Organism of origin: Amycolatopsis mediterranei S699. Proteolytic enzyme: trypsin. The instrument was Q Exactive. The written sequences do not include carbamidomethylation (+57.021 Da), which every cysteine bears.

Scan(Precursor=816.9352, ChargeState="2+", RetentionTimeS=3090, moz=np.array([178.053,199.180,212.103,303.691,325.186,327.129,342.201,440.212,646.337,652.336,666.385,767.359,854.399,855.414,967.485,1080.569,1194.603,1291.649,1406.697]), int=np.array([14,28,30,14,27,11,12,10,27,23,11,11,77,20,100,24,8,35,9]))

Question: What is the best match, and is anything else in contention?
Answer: LLDPNILSDTFTQR
Conf.: 0.99

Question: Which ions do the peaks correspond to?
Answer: 199.18 a2, 212.10 int(PN), 325.19 int(PNI), 327.13 int(DPN), 342.20 b3, 440.21 int(LDPN), 646.34 y11²⁺, 652.34 y5, 666.39 b6, 767.36 y6, 854.40 y7, 967.49 y8, 1080.57 y9, 1194.60 y10, 1291.65 y11, 1406.70 y12

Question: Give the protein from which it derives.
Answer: UPF0182 protein RAM_06325 (RAM_06325, A0A9R0NSG2), residues 369 to 382.

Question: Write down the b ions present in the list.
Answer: b3 and b6.

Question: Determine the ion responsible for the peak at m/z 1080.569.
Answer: The signal at m/z 1080.569 is annotated y9: the last 9 residues (ILSDTFTQR), charge 1+.

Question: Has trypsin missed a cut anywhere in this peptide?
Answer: No missed cleavages.